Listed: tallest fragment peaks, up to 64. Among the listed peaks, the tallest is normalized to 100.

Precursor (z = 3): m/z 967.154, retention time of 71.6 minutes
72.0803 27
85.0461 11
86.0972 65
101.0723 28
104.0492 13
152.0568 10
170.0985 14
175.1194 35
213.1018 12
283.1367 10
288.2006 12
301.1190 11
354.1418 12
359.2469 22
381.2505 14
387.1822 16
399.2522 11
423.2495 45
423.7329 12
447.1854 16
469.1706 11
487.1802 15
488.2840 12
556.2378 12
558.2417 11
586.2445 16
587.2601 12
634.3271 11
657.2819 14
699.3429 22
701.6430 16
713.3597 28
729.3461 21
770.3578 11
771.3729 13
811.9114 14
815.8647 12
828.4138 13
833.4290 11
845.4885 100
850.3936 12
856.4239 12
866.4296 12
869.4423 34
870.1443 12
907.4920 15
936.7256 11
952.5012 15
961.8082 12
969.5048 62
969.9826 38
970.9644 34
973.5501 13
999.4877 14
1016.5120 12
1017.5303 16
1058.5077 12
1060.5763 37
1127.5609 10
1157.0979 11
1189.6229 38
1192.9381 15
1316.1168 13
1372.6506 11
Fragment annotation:
mz,ion
845.4885,y7
86.0972,imm L/I
423.2495,y7^2+
1189.6229,y10
1060.5763,y9
175.1194,y1
869.4423,b10
101.0723,a2
72.0803,imm V
359.2469,y3
586.2445,b7
487.1802,b6
657.2819,b8
973.5501,y8
488.2840,y4
354.1418,b5-H2O
288.2006,y2
770.3578,b9
469.1706,b6-H2O
301.1190,b4
Possible peptides: {"GAGDADVALVEIGGTVGDIESQPFLEAIR": "99%"}
Elemental formula: C126H203N33O45
Calculated monoisotopic mass: 2898.4611 Da
Share of listed intensity explained: 45%
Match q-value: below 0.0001
Taxon: Pseudomonas putida

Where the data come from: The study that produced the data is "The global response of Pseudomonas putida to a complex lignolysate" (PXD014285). Sample species: Pseudomonas putida KT2440. Experimental condition: strain: KT2440; material: cell pellet; time: 10 hours. Protease for the digest: trypsin. Mass spectrometer used: 6550 iFunnel Q-TOF LC/MS.